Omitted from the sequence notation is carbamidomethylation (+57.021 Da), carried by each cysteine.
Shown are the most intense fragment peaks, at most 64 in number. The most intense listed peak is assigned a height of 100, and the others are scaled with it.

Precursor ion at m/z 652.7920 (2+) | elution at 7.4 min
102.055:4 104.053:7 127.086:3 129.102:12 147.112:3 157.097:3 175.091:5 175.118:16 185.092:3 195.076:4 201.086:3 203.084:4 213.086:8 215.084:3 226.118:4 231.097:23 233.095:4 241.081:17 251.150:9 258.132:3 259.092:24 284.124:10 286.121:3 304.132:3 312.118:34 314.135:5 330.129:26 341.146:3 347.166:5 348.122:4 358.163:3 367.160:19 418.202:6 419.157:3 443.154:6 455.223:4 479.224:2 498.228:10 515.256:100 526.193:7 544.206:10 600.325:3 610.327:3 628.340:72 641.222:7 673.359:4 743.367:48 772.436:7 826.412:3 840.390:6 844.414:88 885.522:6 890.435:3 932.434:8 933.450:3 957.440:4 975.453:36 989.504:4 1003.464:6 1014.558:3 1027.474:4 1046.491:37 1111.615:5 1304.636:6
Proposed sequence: EEAMTDLPAGDR - 0.99
Mods: none; Elemental formula: C52H85N15O22S; Calculated monoisotopic mass: 1303.5714 Da; Precursor mass error: -1.5 ppm; Share of listed intensity explained: 78%; Residues whose order the peaks leave open: G10-D11
Peak labels: a1+ (102.055) | imm M (104.053) | internal AM-CO (175.091) | y1+ (175.118) | internal EA (201.086) | internal AM (203.084) | internal MT-H2O (215.084) | internal PAG (226.118) | a2+ (231.097) | internal MT (233.095) | b2-H2O+ (241.081) | b2+ (259.092) | internal AMT-H2O (286.121) | internal AMT (304.132) | b3-H2O+ (312.118) | b3+ (330.129) | internal PAGD (341.146) | y3+ (347.166) | internal MTD (348.122) | y4+ (418.202) | internal AMTD (419.157) | b4-H2O+ (443.154) | y9-H2O++ (479.224) | y5-NH3+ (498.228) | y5+ (515.256) | b5-H2O+ (544.206) | y6-H2O+ (610.327) | y6+ (628.340) | y7+ (743.367) | y8+ (844.414) | y9-H2O+ (957.440) | y9+ (975.453) | y10+ (1046.491)

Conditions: The protease used was trypsin. Note that the instrument was Orbitrap Fusion Lumos.